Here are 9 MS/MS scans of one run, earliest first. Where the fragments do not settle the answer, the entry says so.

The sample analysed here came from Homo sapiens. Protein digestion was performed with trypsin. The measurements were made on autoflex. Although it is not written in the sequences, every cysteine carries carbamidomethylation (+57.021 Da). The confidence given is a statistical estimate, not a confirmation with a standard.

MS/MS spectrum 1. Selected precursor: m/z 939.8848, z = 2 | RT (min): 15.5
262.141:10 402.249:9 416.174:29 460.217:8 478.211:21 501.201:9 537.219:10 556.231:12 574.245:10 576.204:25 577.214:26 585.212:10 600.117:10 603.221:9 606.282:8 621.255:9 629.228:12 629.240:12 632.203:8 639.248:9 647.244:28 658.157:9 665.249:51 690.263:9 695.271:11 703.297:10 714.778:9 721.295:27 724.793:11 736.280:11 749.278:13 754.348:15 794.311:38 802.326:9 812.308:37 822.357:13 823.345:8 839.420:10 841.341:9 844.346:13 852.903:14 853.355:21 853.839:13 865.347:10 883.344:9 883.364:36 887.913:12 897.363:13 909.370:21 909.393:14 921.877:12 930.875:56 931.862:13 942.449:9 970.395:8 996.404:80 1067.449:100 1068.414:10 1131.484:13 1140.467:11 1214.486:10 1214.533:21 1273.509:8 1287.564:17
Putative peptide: SSTGTCAFASSTDQSEDK
Match confidence: 0.99
Formula: C73H115N21O35S
Order taken from the database: S1-T3, G4-A7, S15-E16, D17-K18
Peaks accounted for: 1067.45 -> y10; 996.40 -> y9; 930.88 -> prec-H2O++; 665.25 -> b7; 794.31 -> b8-H2O; 883.36 -> b9; 416.17 -> b5-H2O; 647.24 -> b7-H2O; 721.30 -> y6; 576.20 -> b6-H2O; 478.21 -> y4; 909.37 -> y8; 1214.53 -> y11; 844.35 -> y16-NH3++; 822.36 -> y7; 1140.47 -> b12-H2O; 703.30 -> y6-H2O; 865.35 -> b9-H2O; 262.14 -> y2; 714.78 -> y13-NH3++; 802.33 -> y15++; 606.28 -> y5; 970.40 -> b10; 1273.51 -> b13

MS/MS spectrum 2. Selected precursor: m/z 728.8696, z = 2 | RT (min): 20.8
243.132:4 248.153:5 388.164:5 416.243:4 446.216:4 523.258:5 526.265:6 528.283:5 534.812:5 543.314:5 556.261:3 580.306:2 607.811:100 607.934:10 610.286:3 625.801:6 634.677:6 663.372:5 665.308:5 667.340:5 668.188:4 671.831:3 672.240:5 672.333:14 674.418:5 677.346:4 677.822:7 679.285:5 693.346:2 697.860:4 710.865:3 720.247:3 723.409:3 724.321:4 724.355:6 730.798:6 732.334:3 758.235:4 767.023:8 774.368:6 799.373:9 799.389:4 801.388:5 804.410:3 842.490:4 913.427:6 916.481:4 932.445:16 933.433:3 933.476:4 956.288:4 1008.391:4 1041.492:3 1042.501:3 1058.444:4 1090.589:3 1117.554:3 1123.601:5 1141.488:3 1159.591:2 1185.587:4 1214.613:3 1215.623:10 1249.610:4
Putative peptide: LEPGKECVQPATK
Match confidence: 0.99
Formula: C62H105N17O21S
Order taken from the database: G4-K5, E6-V8, P10-A11, T12-K13
Peaks accounted for: 607.81 -> y11++; 932.45 -> y8; 672.33 -> y12++; 913.43 -> b8; 388.16 -> internal CVQ; 248.15 -> y2; 416.24 -> y4; 243.13 -> b2; 1117.55 -> y10; 1042.50 -> b9 M+1; 1041.49 -> b9; 1214.61 -> y11

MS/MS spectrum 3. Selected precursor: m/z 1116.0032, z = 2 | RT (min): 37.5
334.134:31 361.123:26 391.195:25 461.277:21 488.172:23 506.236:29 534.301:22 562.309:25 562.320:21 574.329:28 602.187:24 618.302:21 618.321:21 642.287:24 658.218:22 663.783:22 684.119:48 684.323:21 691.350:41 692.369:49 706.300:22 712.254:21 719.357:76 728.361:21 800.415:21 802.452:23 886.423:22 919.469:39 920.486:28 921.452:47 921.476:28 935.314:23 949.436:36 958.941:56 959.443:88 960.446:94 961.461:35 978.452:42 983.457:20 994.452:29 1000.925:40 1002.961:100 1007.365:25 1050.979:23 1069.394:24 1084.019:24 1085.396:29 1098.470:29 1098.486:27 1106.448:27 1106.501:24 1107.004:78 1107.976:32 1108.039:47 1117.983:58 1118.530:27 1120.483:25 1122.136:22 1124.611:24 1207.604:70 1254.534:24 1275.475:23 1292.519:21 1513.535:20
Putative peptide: EFGANDNM[+15.9949]GASSITQETSLGGK picked at isotope +1
Match confidence: 0.70
Peaks accounted for: 1107.00 -> prec-NH3++; 1207.60 -> y12; 691.35 -> y7; 334.13 -> b3; 920.49 -> y9; 1106.50 -> prec-H2O++; 1050.98 -> y21++; 935.31 -> b9-NH3; 562.32 -> y6; 1292.52 -> b13-H2O; 461.28 -> y5

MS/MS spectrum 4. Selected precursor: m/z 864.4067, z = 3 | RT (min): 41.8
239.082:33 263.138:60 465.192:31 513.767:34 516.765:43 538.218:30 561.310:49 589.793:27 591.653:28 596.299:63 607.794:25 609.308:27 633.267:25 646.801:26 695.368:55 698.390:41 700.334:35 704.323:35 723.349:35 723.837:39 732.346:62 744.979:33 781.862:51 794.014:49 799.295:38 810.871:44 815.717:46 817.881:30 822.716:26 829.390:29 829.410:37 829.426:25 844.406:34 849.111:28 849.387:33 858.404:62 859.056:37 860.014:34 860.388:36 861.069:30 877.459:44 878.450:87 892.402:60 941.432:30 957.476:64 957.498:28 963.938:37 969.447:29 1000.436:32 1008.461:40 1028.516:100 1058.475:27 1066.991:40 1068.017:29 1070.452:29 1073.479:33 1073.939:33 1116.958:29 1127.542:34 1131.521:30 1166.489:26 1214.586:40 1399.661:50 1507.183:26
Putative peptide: KPSVSAQMQAYGQSSYSTQTWVR picked at isotope +1
Match confidence: 0.90
Formula: C112H172N32O37S
Order taken from the database: K1-Q7, G12-Q13, S15-Y16, S17-Q19, T20-R23
Peaks accounted for: 1028.52 -> b10; 957.48 -> b9; 596.30 -> b11++; 858.40 -> prec-NH3+++; 732.35 -> b14++; 892.40 -> b17-NH3++; 781.86 -> y13++; 1399.66 -> y12; 561.31 -> y4; 877.46 -> y7; 698.39 -> b7; 1214.59 -> y10; 723.84 -> b14-NH3++; 700.33 -> y12++; 723.35 -> b14-H2O++; 1127.54 -> y9; 607.79 -> y10++; 829.43 -> b8

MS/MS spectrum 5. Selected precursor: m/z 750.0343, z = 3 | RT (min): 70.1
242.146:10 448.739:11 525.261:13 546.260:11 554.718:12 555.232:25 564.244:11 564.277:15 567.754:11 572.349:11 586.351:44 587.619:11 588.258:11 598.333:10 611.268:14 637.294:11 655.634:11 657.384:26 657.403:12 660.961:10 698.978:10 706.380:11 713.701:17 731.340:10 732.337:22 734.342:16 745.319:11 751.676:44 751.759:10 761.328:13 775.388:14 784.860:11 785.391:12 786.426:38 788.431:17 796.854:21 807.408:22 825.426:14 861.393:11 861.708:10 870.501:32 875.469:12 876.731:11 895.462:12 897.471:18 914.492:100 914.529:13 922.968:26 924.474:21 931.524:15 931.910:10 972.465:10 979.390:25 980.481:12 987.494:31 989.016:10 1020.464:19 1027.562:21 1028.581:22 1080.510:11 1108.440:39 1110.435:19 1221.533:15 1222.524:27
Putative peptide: SLHEYMSMELLQEAGVSVPK
Match confidence: 0.90
Formula: C98H158N24O32S2
Order taken from the database: S1-M6, S7-M8, G15-K20
Peaks accounted for: 914.49 -> y9; 586.35 -> y6; 1108.44 -> b9; 786.43 -> y8; 657.38 -> y7; 979.39 -> b8; 1027.56 -> y10; 897.47 -> y9-NH3; 1221.53 -> b10; 611.27 -> b10++; 761.33 -> b6; 554.72 -> b9++; 448.74 -> y9-H2O++

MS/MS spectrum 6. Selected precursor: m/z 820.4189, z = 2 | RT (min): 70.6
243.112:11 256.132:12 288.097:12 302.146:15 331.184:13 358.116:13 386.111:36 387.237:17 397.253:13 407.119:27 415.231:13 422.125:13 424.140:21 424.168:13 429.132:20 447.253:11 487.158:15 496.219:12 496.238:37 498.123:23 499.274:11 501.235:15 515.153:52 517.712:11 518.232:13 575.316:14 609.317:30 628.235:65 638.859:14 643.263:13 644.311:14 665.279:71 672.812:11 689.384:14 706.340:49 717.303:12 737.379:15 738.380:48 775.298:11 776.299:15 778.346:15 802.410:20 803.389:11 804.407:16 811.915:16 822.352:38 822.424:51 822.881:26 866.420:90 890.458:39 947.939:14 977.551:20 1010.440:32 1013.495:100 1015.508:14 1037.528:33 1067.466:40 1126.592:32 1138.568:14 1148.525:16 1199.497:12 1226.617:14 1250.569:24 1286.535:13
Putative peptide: PGFLSTFALATDQGSK
Match confidence: 0.70
Peaks accounted for: 706.34 -> y7; 890.46 -> y9; 1037.53 -> y10; 802.41 -> y8-NH3; 387.24 -> a4; 811.92 -> prec-NH3++; 302.15 -> b3; 1138.57 -> y11; 415.23 -> b4

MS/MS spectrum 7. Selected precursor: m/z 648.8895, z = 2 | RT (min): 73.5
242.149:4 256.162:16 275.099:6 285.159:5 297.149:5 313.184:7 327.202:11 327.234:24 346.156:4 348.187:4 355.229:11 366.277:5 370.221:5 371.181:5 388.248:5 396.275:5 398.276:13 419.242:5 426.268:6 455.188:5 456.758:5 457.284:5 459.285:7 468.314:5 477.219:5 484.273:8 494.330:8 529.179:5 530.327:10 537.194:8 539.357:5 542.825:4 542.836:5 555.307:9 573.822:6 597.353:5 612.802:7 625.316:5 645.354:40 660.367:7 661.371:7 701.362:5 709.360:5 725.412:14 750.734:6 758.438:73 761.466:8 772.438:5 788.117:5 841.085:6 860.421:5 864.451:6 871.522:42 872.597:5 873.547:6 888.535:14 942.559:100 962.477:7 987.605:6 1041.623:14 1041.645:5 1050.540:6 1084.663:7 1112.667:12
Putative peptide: LAAVALIN[+0.9840]AAIQK
Match confidence: 0.99
Formula: C59H105N15O17
Order taken from the database: L1-A2, I11-K13
Peaks accounted for: 942.56 -> y9; 758.44 -> y7; 871.52 -> y8; 645.35 -> y6; 327.23 -> a4; 256.16 -> b3; 1041.62 -> y10; 398.28 -> a5; 1112.67 -> y11; 355.23 -> b4; 530.33 -> y5; 459.29 -> y4; 313.18 -> internal AIQ; 426.27 -> b5; 539.36 -> b6; 388.25 -> y3; 242.15 -> internal IQ

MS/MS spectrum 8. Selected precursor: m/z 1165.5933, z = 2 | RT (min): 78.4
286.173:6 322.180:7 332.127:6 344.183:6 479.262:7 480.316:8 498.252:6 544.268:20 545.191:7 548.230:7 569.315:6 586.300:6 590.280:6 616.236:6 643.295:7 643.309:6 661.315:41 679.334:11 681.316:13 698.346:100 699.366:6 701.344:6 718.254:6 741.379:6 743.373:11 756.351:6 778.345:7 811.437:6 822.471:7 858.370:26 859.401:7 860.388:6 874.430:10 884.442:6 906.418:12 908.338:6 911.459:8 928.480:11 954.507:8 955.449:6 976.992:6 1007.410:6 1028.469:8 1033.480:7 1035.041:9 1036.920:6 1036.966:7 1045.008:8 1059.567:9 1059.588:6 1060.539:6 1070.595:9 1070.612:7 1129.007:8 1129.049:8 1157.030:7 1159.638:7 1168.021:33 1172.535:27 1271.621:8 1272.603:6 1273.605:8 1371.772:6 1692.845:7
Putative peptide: TELATYPGIIVSNICPGPVQSN
Match confidence: 0.90
Formula: C102H164N26O34S
Order taken from the database: T1-L3, A4-Y6, P7-I10, S12-I14, P16-G17, P18-N22
Peaks accounted for: 698.35 -> y7; 661.32 -> b6-H2O; 1172.54 -> y11; 858.37 -> y8; 544.27 -> y5; 681.32 -> y7-NH3; 928.48 -> b9-H2O; 679.33 -> b6; 1059.57 -> b10; 1271.62 -> y12; 480.32 -> internal PGIIV; 479.26 -> internal PGPVQ; 498.25 -> b5-H2O; 344.18 -> b3

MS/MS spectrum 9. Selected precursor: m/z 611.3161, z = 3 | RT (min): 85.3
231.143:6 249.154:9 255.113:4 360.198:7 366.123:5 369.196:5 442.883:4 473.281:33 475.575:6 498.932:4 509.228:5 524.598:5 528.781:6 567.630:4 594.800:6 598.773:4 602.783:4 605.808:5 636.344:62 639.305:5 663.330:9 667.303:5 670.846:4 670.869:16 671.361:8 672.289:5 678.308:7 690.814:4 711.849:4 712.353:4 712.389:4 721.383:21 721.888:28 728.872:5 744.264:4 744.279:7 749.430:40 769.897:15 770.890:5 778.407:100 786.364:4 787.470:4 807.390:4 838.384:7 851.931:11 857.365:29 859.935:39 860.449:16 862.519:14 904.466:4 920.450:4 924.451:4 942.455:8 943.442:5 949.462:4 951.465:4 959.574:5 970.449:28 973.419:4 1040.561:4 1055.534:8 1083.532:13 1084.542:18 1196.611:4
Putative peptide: LYNTLDDLLLYINAR plus a sodium ion in place of a proton (+21.982 Da), site not determined
Match confidence: 0.90
Peaks accounted for: 778.41 -> y13++; 636.34 -> y5; 749.43 -> y6; 859.94 -> y14++; 473.28 -> y4; 857.37 -> b7; 970.45 -> b8; 721.89 -> y12++ M+1; 721.38 -> y12++; 1084.54 -> b9 M+1; 670.87 -> y11++; 769.90 -> y13-NH3++; 862.52 -> y7; 1083.53 -> b9; 942.46 -> a8; 1055.53 -> a9; 360.20 -> y3; 605.81 -> y10-NH3++; 712.39 -> y12-H2O++; 1196.61 -> b10